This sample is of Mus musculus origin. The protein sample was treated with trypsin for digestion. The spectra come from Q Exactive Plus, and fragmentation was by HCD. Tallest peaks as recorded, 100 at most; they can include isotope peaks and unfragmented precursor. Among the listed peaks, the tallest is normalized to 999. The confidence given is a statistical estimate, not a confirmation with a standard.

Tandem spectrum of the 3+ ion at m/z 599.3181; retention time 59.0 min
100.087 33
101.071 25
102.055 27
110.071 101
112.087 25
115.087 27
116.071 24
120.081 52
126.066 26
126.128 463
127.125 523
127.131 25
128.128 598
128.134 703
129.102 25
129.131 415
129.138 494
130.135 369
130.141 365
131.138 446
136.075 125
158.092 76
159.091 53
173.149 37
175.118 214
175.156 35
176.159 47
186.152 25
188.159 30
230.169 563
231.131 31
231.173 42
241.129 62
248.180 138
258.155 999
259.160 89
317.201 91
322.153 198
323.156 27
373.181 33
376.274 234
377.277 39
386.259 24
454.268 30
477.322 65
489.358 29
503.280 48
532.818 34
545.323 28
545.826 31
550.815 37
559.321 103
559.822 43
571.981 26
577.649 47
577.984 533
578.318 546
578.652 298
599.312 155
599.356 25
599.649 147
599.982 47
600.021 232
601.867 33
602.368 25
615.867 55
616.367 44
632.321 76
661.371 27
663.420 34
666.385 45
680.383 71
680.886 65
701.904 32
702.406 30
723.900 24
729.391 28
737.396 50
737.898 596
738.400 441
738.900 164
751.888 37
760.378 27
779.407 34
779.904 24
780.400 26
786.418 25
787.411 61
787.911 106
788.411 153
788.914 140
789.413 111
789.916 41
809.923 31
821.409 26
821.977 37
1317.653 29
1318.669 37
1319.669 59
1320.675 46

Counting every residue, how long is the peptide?
Number of residues: 10.

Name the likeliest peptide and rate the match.
[TMT6plex]-SWEQK[TMT6plex]LEDM[Oxidation]R (99%)

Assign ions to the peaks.
101.071 (immonium Q) | 102.055 (immonium E) | 112.087 (immonium R-NH3) | 126.128 (tag reporter) | 127.125 (tag reporter) | 127.131 (tag reporter) | 128.128 (tag reporter) | 128.134 (tag reporter) | 129.131 (tag reporter) | 129.138 (tag reporter) | 130.135 (tag reporter) | 130.141 (tag reporter) | 131.138 (tag reporter) | 158.092 (y1-NH3) | 159.091 (immonium W) | 175.118 (y1) | 230.169 (whole tag) | 231.173 (whole tag isotope) | 258.155 (y2-CH4SO) | 259.160 (y2-CH4SO isotope) | 317.201 (b1) | 322.153 (y2) | 323.156 (y2 isotope) | 373.181 (y3-CH4SO) | 503.280 (b2) | 559.321 (b5²⁺) | 559.822 (b5²⁺ isotope) | 577.984 (prec-CH4SO³⁺) | 578.318 (prec-CH4SO³⁺ isotope) | 578.652 (prec-CH4SO³⁺ 2nd isotope) | 599.312 (prec³⁺) | 599.649 (prec³⁺ isotope) | 599.982 (prec³⁺ 2nd isotope) | 615.867 (b6²⁺) | 616.367 (b6²⁺ isotope) | 632.321 (b3) | 680.383 (b7²⁺) | 680.886 (b7²⁺ isotope) | 729.391 (b8-NH3²⁺) | 737.898 (b8²⁺) | 738.400 (b8²⁺ isotope) | 738.900 (b8²⁺ 2nd isotope) | 760.378 (b4)

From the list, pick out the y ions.
y1 and y2.

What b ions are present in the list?
b1, b2, b3, b4, b5, b6, b7 and b8.

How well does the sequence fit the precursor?
The deviation from the calculated m/z of 599.3186 is -0.9 ppm.